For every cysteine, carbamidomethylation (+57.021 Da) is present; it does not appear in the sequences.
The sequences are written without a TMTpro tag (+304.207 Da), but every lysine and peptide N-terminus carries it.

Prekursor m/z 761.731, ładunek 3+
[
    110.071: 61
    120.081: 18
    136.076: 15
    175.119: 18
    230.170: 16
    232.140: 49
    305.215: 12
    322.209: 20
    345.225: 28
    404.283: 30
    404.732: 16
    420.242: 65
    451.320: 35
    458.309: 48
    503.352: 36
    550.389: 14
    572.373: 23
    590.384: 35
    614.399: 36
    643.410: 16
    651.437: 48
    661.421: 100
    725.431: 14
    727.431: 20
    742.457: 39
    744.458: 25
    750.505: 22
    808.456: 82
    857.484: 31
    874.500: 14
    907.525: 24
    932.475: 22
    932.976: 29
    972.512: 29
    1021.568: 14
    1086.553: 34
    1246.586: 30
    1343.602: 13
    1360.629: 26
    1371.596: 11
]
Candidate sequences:
1. DPPLFCDCSHVTVK (prob. 99%)
PTMs: only the fixed ones | Molecular formula: C88[13C]14H161N21[15N]4O29S2 | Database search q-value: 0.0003 | Protein's organism: Mus musculus | Stretches of unproven order: P2-L4, C6-H10
Annotation: 110.071 -> immonium H, 120.081 -> immonium F, 305.215 -> tag ion, 420.242 -> b1+, 451.320 -> y1+, 550.389 -> y2+, 651.437 -> y3+, 727.431 -> b4+, 750.505 -> y4+, 874.500 -> b5+, 932.475 -> y13++, 932.976 -> y13++ isotope

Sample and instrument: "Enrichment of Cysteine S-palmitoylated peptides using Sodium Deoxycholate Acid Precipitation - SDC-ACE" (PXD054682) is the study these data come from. The study's record names Acyrthosiphon pisum and Mus musculus. The proteins were cleaved with trypsin. Fragmented by HCD.